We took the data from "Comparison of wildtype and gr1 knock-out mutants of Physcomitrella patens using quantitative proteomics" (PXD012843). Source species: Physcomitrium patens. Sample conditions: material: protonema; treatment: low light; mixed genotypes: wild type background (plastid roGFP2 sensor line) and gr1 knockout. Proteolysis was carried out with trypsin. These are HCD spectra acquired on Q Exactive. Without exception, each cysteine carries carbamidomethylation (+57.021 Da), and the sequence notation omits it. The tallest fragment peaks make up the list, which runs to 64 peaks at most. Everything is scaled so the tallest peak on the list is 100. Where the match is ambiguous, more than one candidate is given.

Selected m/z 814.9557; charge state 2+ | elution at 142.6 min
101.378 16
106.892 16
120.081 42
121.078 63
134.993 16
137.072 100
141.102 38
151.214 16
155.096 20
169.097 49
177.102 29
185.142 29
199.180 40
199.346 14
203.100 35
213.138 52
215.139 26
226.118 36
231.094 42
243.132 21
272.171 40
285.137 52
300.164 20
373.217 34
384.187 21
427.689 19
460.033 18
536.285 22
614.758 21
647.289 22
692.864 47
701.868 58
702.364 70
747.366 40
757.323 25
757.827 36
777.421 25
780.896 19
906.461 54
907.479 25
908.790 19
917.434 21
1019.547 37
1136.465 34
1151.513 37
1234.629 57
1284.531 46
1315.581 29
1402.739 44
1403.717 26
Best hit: LLPAGGTIEQIYTPR
Confidence: high
Formula: C74H121N19O22
Calculated mass: 1627.8934 Da
Cleavages seen: 8 of 14
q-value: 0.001
Source protein: Lipoxygenase (LOC112292633, A9U1H4)
Observed mass: 1627.897 Da
Peptide ends: one end was not made by the enzyme
Interpreted peaks:
mz,ion
199.18,a_2
226.12,int(PAG)
272.17,y_2
373.22,y_3
384.19,int(PAGGT)
536.29,y_4
692.86,y_13-H2O^2
701.87,y_13^2
702.36,y_13^2+i
777.42,y_6
906.46,y_7
1019.55,y_8
1234.63,y_11
1402.74,y_13